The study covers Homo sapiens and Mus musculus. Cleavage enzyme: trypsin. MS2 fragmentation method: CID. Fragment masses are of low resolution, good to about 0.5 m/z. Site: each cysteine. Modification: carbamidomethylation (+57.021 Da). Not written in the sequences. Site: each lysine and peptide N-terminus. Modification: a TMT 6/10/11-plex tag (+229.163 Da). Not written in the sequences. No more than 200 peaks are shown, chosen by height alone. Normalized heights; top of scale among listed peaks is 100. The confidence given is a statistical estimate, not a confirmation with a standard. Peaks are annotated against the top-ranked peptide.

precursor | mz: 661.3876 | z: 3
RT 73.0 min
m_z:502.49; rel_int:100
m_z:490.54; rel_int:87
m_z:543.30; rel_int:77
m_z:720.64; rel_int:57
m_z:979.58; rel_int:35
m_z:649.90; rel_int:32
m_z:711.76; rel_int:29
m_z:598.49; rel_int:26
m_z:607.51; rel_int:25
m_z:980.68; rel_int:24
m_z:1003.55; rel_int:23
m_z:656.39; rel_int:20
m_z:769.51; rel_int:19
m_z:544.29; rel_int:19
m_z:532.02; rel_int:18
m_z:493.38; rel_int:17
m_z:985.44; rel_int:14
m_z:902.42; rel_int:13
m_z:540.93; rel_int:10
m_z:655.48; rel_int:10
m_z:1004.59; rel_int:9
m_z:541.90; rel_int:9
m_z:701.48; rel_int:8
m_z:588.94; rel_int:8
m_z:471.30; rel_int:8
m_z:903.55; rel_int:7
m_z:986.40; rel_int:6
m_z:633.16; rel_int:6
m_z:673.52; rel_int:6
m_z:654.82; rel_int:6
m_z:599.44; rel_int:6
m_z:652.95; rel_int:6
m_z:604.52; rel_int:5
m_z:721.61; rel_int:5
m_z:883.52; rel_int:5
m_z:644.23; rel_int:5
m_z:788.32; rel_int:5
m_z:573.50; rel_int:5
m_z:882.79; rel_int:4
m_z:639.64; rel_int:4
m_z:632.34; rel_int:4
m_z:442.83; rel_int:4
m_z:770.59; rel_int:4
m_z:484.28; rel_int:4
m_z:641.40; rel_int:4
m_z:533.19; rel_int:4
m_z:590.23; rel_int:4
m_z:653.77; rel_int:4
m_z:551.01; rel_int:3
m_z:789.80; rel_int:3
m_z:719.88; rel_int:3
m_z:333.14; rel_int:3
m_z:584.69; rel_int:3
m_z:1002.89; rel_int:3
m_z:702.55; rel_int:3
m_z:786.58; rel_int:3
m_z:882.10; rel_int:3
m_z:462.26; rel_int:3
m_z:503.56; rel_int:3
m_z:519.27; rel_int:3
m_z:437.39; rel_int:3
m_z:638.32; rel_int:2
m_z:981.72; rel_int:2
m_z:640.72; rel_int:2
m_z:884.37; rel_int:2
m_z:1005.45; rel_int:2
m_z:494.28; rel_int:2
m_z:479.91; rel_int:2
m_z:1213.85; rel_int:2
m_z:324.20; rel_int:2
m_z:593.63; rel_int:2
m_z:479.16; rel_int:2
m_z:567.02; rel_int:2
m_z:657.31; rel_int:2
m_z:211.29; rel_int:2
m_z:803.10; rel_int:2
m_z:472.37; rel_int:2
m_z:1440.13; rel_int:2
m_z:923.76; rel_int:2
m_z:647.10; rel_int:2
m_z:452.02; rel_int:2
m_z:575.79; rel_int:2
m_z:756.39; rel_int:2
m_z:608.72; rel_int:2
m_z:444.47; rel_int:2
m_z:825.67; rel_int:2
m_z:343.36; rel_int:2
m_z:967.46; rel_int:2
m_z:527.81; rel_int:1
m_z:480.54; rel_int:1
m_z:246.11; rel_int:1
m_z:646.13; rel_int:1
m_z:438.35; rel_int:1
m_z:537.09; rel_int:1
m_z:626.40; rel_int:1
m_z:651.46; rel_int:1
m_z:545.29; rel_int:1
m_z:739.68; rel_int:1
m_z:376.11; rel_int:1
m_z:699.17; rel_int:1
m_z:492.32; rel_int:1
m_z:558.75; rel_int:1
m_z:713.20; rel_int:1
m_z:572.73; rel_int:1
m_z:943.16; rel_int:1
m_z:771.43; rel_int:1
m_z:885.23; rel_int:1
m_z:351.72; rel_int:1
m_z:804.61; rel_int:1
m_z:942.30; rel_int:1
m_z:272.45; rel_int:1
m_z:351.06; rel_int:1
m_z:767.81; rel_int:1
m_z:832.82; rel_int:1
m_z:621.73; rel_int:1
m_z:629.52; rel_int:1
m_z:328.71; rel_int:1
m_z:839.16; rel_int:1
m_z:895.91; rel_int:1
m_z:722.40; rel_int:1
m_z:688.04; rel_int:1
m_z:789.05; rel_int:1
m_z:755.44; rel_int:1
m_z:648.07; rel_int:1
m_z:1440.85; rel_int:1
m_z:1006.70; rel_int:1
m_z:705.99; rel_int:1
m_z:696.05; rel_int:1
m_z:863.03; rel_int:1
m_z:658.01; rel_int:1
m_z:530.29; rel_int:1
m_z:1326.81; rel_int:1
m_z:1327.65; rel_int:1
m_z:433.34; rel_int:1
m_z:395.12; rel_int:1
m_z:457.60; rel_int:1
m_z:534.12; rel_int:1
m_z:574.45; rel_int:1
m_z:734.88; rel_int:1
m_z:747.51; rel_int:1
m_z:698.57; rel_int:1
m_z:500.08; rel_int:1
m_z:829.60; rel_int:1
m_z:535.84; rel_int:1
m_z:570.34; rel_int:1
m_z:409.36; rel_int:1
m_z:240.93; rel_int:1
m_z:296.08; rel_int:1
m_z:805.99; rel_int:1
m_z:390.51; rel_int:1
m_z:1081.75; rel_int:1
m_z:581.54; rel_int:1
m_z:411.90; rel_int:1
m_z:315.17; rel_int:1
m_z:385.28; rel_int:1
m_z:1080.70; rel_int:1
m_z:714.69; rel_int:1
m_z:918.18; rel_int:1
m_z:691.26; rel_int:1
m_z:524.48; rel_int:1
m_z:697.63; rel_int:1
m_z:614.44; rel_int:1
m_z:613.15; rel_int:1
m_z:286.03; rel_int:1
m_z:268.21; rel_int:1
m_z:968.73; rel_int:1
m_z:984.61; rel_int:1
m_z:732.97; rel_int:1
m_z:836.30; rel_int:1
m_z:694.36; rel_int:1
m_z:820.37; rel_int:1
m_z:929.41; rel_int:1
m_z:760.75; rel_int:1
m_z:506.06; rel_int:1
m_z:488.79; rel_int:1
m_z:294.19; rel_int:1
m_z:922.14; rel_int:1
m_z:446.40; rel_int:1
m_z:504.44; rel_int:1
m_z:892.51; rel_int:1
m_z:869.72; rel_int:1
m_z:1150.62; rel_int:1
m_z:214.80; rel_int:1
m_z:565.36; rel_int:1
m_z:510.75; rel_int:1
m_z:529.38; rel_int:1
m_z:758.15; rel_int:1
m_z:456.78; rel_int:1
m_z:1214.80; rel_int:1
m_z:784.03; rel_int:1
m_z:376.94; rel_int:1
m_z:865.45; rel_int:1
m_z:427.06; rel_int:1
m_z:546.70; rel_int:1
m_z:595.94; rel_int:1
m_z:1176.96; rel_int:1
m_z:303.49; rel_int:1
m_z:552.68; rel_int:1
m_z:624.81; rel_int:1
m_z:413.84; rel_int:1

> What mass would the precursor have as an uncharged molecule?
From (m/z − 1.00728) × 3 we get 1981.141 Da.

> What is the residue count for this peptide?
It contains 16 residues.

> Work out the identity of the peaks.
y3 (333.14) | y5 (543.30) | y6 (656.39) | y7 (769.51) | y9 (979.58) | y9^2 (490.54) | y10^2 (540.93) | y12^2 (641.40) | b4 (701.48) | b5 (788.32) | b6 (902.42) | b7 (1003.55) | b7^2 (502.49) | b9^2 (607.51) | b11^2 (720.64) | y6-H2O (638.32) | y10-H2O^2 (532.02) | b7-H2O (985.44) | b10-H2O^2 (654.82) | y5+i (544.29) | y6+i (657.31) | b4+i (702.55) | y7+i (770.59) | b6+i (903.55) | y9+i (980.68) | b7+i (1004.59)

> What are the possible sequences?
LTEQSNTPLLLPLSAR, probability 0.99

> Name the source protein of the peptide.
Isoform ZAKbeta of Mitogen-activated protein kinase kinase kinase 20 (Map3k20, Q9ESL4-2, Mus musculus), residues 322 to 337.

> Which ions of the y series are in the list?
y3, y5, y6, y7, y9, y10 and y12.